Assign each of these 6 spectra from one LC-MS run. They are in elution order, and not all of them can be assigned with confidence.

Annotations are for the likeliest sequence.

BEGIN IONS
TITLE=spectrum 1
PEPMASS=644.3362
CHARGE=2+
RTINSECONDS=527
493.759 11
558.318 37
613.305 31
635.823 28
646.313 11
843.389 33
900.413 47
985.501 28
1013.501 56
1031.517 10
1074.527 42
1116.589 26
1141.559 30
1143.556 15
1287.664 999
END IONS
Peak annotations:
m/z 558.318: y10^2+
m/z 613.305: b6
m/z 843.389: b8
m/z 900.413: b9
m/z 1013.501: b10
m/z 1141.559: b11
m/z 985.501: y9-NH3
m/z 635.823: precursor-NH3^2+
m/z 1287.664: precursor
Suggested sequence: GN(+0.98)LRGNTEGLQK
Estimated confidence: 50%
Could also be: GNLRGN(+0.98)TEGLQK (45%)
Observed mass: 1286.658 Da

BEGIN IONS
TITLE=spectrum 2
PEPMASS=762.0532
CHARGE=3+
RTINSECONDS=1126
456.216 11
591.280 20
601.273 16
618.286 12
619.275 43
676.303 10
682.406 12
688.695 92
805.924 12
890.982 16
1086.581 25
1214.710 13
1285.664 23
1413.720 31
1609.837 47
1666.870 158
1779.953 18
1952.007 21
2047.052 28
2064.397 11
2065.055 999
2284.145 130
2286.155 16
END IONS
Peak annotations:
m/z 1086.581: y12
m/z 1285.664: y15
m/z 1413.720: y17
m/z 1609.837: y19
m/z 1666.870: y20
m/z 1779.953: y21
m/z 688.695: y24^3+
m/z 618.286: b6
m/z 2047.052: y24-NH3
m/z 601.273: b6-NH3
m/z 2284.145: precursor
Suggested sequence: GYP(+15.99)GNIGPVGAAGAP(+15.99)GPHGPVGPAGK
Estimated confidence: 30%
Observed mass: 2283.138 Da

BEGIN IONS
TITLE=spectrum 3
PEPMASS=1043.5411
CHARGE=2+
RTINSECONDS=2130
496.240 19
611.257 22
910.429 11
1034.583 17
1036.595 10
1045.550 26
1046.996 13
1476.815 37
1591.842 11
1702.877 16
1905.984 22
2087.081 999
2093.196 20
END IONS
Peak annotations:
m/z 496.240: y4
m/z 1476.815: b13
Suggested sequence: VVSVLTVVHQDWLNGKEY
Estimated confidence: 60%
Observed mass: 2085.068 Da

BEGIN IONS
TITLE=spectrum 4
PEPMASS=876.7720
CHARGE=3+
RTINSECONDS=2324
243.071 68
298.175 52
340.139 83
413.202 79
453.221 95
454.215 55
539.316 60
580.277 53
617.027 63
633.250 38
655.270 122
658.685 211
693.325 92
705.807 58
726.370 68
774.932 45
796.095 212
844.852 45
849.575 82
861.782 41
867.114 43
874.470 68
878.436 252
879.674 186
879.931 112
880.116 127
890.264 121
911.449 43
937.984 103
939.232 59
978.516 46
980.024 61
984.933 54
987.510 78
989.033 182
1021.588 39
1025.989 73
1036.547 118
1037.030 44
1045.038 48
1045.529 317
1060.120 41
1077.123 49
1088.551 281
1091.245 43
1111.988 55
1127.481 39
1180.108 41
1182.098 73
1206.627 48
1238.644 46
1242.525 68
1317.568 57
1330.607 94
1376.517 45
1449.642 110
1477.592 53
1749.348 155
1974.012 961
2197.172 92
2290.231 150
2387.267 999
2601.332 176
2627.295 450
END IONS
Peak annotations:
m/z 874.470: y15^2+
m/z 1974.012: y17
m/z 987.510: y17^2+
m/z 1045.038: y18^2+
m/z 1088.551: y19^2+
m/z 340.139: b3
m/z 453.221: b4
m/z 655.270: b6
m/z 978.516: y17-H2O^2+
m/z 298.175: internal PLS
m/z 413.202: internal PLSD
Suggested sequence: C(+39.99)VPLSDPESNFQGLQAHLLQHVR
Estimated confidence: 40%
Observed mass: 2627.294 Da

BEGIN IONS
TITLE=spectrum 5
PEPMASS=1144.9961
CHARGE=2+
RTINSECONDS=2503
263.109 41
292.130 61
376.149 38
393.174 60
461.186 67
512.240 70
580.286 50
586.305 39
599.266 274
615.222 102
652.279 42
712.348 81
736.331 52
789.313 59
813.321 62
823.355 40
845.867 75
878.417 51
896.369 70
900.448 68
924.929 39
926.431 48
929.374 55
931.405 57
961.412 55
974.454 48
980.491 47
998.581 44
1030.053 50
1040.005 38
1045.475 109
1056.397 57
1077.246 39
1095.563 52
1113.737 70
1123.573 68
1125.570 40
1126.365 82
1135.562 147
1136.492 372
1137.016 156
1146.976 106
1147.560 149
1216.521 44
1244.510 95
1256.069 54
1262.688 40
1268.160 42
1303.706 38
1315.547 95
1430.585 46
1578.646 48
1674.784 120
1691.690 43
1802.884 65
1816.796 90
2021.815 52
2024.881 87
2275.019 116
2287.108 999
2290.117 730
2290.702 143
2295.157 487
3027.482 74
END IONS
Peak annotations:
m/z 512.240: y4
m/z 599.266: y5
m/z 712.348: y6
m/z 974.454: y8
m/z 1045.475: y9
m/z 1674.784: y15
m/z 292.130: b3
m/z 615.222: b5
m/z 813.321: b7
m/z 1244.510: b11
m/z 1315.547: b12
m/z 1430.585: b13
m/z 393.174: y3-H2O
m/z 1816.796: y16-H2O
m/z 896.369: b8-H2O
m/z 1056.397: b9-H2O
m/z 1216.521: a11
m/z 1136.492: precursor-NH3^2+
Suggested sequence: FGSYC(+57.02)PTTC(+57.02)GIADFLSTYQT
Estimated confidence: 90%
Cleavages seen: 9 of 19; Observed mass: 2287.978 Da

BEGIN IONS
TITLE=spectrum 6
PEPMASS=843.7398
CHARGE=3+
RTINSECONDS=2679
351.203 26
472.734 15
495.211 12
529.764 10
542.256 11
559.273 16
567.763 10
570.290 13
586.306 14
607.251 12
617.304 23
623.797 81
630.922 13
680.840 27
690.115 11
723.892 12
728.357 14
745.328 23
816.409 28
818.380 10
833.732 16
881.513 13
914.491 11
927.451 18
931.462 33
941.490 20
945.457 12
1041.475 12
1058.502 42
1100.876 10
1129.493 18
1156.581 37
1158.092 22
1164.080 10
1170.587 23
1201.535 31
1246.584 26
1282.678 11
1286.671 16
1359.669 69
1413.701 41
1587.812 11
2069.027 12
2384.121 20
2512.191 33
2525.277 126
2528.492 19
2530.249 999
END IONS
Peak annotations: no assignments
Suggested sequence: unidentified
Observed mass: 2528.198 Da

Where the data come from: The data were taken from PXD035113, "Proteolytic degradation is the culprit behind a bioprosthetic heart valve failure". Organism of origin: Homo sapiens. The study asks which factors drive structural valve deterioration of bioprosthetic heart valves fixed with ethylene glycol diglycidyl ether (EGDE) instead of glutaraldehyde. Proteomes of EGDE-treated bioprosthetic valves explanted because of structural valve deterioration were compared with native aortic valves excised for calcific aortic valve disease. Protease used: trypsin. Mass spectrometer: maXis.